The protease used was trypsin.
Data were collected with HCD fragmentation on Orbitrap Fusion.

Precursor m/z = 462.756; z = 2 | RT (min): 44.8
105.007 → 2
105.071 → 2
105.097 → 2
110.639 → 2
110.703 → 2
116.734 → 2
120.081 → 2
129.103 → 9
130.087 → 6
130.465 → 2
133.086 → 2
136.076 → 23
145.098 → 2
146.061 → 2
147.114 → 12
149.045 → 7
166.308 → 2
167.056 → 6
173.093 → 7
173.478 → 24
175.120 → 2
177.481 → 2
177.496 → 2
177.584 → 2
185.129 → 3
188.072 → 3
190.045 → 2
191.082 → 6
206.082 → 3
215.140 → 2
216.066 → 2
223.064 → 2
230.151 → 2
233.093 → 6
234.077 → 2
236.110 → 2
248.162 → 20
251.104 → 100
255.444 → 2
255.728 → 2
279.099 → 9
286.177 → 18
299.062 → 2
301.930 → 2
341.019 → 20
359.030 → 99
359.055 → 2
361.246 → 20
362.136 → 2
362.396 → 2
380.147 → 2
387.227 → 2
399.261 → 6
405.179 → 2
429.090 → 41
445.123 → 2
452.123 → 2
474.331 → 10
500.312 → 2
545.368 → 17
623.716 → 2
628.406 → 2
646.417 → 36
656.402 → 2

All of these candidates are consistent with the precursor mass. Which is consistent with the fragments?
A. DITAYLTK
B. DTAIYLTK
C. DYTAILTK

DYTAILTK, option C. Looking at matched b and y ions, we get 3 for A, 3 for B and 8 for C.

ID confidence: almost certain, 99%
Identified fragments:
129.103	y1-18
130.087	y1-17
136.076	immonium Y
145.098	internal-TA-28
147.114	y1
173.093	internal-TA
185.129	internal-AI
215.140	internal-LT
230.151	y2-18
248.162	y2
251.104	a2
279.099	b2
286.177	internal-TAI
361.246	y3
362.136	b3-18
380.147	b3
399.261	internal-TAIL
474.331	y4
545.368	y5
628.406	y6-18
646.417	y6